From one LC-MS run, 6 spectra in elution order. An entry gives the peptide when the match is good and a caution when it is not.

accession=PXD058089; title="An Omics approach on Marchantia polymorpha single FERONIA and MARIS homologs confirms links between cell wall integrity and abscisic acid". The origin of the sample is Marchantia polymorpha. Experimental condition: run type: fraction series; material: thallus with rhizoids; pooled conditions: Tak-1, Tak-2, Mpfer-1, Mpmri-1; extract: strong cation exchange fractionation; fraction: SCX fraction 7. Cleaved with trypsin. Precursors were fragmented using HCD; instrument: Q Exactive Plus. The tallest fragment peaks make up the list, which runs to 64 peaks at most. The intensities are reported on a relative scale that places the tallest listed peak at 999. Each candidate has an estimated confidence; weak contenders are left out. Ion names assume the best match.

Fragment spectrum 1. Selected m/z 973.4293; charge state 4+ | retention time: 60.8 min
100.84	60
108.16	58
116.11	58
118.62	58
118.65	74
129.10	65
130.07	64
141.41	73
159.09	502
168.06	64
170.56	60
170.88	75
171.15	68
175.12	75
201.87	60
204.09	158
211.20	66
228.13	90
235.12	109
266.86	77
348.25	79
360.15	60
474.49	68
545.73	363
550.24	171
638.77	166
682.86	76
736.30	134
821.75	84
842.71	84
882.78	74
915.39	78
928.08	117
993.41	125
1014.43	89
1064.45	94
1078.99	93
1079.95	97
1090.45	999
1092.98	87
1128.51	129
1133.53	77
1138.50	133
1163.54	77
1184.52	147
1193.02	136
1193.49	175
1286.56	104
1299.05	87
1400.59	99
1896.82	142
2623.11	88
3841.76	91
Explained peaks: immonium W = 159.09; y1 = 175.12; PH internal = 235.12; y10++ = 545.73; y5 = 550.24; y11++ = 638.77; y7 = 736.30; y9 = 993.41; y10 = 1090.45; b22++ = 1092.98; b23++ = 1128.51; b24-NH3++ = 1184.52; b24++ = 1193.02; b27-NH3++ = 1299.05
Suggested sequence: LDPHPEGAQRPSAPGEEGC[+57.0215]AAGAEAGTWPEQADSGAC[+57.0215]R via the M+1 peak - 60%

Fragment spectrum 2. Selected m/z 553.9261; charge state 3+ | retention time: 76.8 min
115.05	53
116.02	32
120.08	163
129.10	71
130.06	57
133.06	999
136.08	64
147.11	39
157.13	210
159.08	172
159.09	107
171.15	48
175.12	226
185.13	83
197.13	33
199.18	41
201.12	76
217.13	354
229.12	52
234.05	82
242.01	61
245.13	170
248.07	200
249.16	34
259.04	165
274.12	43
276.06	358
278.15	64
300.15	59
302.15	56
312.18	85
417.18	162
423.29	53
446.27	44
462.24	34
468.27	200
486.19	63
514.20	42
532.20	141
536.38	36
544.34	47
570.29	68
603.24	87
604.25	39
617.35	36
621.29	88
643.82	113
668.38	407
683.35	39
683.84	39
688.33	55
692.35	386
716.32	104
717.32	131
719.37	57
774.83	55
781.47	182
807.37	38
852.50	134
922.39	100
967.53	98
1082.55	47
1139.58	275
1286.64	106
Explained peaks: immonium F = 120.08; AL-CO internal = 157.13; y1 = 175.12; AL internal = 185.13; LS internal = 201.12; PF-CO internal = 217.13; PF internal = 245.13; a2 = 248.07; b2 = 276.06; y5++ = 278.15; DAL internal = 300.15; PFG internal = 302.15; y2 = 312.18; PFGD internal = 417.18; y4 = 468.27; PFGDD internal = 532.20; y11++ = 570.29; PFGDDA internal = 603.24; y12++ = 643.82; y6 = 668.38; y13-H2O++ = 683.35; y13-NH3++ = 683.84; y13++ = 692.35; y7 = 781.47; y8 = 852.50; y9 = 967.53; y10 = 1082.55; y11 = 1139.58; y12 = 1286.64
Suggested sequence: DC[+57.0215]PFGDDALLSGVHR via the M+1 peak - 99%
Molecular formula: C70H107N21O24S | Theoretical neutral mass: 1657.7519 Da | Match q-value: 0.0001

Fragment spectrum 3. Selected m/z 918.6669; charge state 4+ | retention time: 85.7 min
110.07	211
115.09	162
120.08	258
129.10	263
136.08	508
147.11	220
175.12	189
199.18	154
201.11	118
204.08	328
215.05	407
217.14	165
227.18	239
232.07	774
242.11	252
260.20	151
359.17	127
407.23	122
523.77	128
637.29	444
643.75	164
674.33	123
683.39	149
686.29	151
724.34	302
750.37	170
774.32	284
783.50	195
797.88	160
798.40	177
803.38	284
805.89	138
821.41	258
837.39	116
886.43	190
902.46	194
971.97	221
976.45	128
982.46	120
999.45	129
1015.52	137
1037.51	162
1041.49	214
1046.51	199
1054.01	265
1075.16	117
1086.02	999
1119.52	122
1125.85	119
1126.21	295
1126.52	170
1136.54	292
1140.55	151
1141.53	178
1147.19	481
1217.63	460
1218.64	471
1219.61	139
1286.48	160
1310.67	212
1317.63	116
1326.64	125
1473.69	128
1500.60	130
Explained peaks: immonium H = 110.07; immonium F = 120.08; y1-H2O = 129.10; immonium Y = 136.08; y1 = 147.11; a2 = 204.08; b2 = 232.07; y2 = 260.20; y3 = 407.23; b11++ = 643.75; y5 = 683.39; y19+++ = 724.34; y6 = 798.40; y13++ = 805.89; y17++ = 971.97; y26+++ = 982.46; y18++ = 1037.51; y8 = 1041.49; y19-CH4SO++ = 1054.01; y28+++ = 1075.16; y19++ = 1086.02; y20++ = 1136.54; y9 = 1140.55; y30+++ = 1147.19; b11 = 1286.48; y11 = 1310.67; b13 = 1500.60
Suggested sequence: AC[+57.0215]TDYDTSEKDITPMGGFAHYGIVNEDYLM[+15.9949]IK via the M+1 peak - 99%
Molecular formula: C160H240N38O55S3 | Theoretical neutral mass: 3669.6313 Da | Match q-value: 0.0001

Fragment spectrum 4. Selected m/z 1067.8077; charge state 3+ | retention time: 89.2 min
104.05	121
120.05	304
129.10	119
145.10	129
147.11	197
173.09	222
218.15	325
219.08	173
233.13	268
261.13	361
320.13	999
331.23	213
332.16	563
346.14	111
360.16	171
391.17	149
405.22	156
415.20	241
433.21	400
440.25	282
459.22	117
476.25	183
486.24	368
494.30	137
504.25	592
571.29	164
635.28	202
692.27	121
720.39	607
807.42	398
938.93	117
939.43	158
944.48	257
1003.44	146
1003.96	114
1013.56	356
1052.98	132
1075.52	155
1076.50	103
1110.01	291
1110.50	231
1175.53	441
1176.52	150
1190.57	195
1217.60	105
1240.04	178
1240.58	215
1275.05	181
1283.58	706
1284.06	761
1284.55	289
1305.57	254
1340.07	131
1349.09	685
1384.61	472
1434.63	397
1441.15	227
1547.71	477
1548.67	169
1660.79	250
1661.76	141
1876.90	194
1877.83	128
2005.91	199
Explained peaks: immonium M = 104.05; y1-H2O = 129.10; a2 = 145.10; y1 = 147.11; b2 = 173.09; y2 = 218.15; AM[+15.9949] internal = 219.08; M[+15.9949]L-CO internal = 233.13; M[+15.9949]L internal = 261.13; b3 = 320.13; y3 = 331.23; AM[+15.9949]L internal = 332.16; a4 = 405.22; b4-H2O = 415.20; b4 = 433.21; b5-CH4SO = 440.25; a5 = 476.25; b5-H2O = 486.24; y4 = 494.30; b5 = 504.25; b6-CH4SO = 571.29; b6 = 635.28; y6 = 720.39; y7 = 807.42; y16++ = 938.93; y16++ iso1 = 939.43; y8 = 944.48; y18++ = 1052.98; y9 = 1075.52; y19++ = 1110.01; y20++ = 1175.53; y21++ = 1240.04; y22-NH3++ = 1275.05; y22++ = 1283.58; y11 = 1305.57; y23-H2O++ = 1340.07; y23++ = 1349.09; y24++ = 1384.61; y12 = 1434.63; y25++ = 1441.15; y13 = 1547.71; y14 = 1660.79; b17-H2O = 1877.83; y17 = 2005.91
Suggested sequence: TAM[+15.9949]LAMSEMNVESEIIEDDMHSPEYLAK via the M+1 peak - 99%
Molecular formula: C134H214N32O50S4 | Theoretical neutral mass: 3199.4069 Da | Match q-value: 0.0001

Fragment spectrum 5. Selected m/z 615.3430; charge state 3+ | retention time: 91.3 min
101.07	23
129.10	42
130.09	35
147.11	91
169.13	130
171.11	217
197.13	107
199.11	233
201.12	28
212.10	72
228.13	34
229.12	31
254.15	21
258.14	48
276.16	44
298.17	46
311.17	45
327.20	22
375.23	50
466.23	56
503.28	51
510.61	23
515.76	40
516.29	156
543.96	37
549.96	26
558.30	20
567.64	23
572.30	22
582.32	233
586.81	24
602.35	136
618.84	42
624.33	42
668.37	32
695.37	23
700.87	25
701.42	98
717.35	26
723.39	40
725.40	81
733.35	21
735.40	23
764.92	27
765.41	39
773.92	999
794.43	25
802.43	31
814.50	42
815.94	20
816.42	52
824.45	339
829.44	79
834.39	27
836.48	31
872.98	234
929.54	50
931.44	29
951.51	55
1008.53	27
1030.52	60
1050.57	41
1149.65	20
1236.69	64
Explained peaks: immonium Q = 101.07; y1-H2O = 129.10; y1-NH3 = 130.09; y1 = 147.11; a2 = 169.13; PT-CO internal = 171.11; b2 = 197.13; PT internal = 199.11; VE-CO internal = 201.12; PN internal = 212.10; VQ internal = 228.13; VE internal = 229.12; y2-H2O = 258.14; y2 = 276.16; b3 = 298.17; PNV internal = 311.17; VVQ internal = 327.20; y3 = 375.23; y4 = 503.28; y14+++ = 516.29; y15+++ = 549.96; y16+++ = 582.32; y5 = 602.35; y11++ = 618.84; y12++ = 668.37; b7 = 695.37; y6 = 701.42; y13++ = 725.40; y14-H2O++ = 764.92; y14-NH3++ = 765.41; y14++ = 773.92; b8 = 794.43; y7 = 814.50; y15-NH3++ = 815.94; y15++ = 824.45; y16++ = 872.98; y8 = 951.51; b10 = 1030.52; y9 = 1050.57; y10 = 1149.65; y11 = 1236.69
Suggested sequence: VPTPNVSVVDLVVQVEK plus a sodium ion in place of a proton (+21.982 Da), site not determined - 90%

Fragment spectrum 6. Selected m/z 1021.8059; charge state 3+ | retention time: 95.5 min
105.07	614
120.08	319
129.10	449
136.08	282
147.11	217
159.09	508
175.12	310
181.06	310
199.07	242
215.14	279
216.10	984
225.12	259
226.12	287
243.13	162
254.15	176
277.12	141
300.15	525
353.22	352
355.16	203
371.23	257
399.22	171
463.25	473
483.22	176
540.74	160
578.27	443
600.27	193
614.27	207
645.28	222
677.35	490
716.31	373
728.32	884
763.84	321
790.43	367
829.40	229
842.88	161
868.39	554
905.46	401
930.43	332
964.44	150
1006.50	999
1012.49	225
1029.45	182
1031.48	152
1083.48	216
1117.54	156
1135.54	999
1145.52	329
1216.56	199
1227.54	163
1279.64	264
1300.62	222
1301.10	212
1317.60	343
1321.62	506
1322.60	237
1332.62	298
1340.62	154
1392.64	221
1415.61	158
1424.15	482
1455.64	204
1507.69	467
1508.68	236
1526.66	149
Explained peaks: immonium F = 120.08; y1-H2O = 129.10; y1 = 147.11; immonium W = 159.09; b2-NH3 = 199.07; b2 = 216.10; QP internal = 226.12; IDA internal = 300.15; PQE internal = 355.16; y5 = 463.25; QPQE internal = 483.22; y6 = 578.27; y7 = 677.35; y8 = 790.43; y9 = 905.46; b16++ = 964.44; y10 = 1006.50; b9 = 1083.48; y11-H2O = 1117.54; y11 = 1135.54; y12 = 1321.62; y13 = 1392.64; y25++ = 1424.15; y14 = 1507.69
Suggested sequence: SQPQEQTHFPDFIDAWETDLVDSGTAK via the M+1 peak - 99%
Molecular formula: C135H196N34O48 | Theoretical neutral mass: 3061.3941 Da | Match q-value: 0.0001